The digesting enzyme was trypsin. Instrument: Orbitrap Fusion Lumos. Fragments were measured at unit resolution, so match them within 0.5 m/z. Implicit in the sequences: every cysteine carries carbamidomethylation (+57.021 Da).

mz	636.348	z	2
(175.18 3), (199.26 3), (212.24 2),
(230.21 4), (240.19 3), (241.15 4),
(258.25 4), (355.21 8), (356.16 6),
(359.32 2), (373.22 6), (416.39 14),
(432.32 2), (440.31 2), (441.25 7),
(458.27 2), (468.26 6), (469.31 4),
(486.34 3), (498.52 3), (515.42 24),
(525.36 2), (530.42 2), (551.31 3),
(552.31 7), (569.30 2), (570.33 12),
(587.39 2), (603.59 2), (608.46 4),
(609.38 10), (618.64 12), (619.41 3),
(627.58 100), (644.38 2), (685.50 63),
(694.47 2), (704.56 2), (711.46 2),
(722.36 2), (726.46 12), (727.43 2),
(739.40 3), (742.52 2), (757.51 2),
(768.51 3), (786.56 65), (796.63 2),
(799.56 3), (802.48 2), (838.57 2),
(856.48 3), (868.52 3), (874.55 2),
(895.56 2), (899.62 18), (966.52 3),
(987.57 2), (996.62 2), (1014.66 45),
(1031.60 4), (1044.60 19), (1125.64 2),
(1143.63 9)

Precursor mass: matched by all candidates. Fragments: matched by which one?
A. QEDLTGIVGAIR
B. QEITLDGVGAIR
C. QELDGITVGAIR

The answer is QEDLTGIVGAIR, option A.

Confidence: high
Matched peaks:
627.58 → p-H2O^2
786.56 → y8
685.50 → y7
1014.66 → y10
515.42 → y5
899.62 → y9
416.39 → y4
570.33 → b5-NH3
1143.63 → y11
355.21 → b3-H2O
468.26 → b4-H2O
373.22 → b3
258.25 → b2
230.21 → a2
241.15 → b2-NH3
739.40 → b7-H2O
486.34 → b4
240.19 → b2-H2O
856.48 → b8
175.18 → y1
966.52 → b10-H2O
768.51 → y8-H2O
587.39 → b5
359.32 → y3
838.57 → b8-H2O
996.62 → y10-H2O
569.30 → b5-H2O
458.27 → a4
757.51 → b7
644.38 → b6
895.56 → b9-H2O